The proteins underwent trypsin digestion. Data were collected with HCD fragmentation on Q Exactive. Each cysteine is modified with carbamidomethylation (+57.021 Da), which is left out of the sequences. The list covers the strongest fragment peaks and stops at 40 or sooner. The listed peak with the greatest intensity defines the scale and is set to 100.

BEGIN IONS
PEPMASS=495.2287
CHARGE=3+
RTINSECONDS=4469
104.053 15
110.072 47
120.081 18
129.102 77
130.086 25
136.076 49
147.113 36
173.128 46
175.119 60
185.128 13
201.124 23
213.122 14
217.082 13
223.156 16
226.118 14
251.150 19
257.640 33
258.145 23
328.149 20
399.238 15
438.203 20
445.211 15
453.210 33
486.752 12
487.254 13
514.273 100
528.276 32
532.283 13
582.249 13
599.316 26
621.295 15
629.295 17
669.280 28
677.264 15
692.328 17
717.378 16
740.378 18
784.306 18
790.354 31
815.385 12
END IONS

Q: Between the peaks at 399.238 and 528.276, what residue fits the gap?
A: A residue mass of 129.043, that of glutamate (E), matches the observed gap of 129.038.

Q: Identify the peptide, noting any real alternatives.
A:
#1 RELEATDSEYDR (confidence 99%)

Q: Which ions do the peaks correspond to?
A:
imm(Y)	136.076
y_1	175.119
b_3	399.238
y_3	453.210
b_4	528.276
y_4	582.249
b_5	599.316
y_5	669.280
y_6	784.306
b_7	815.385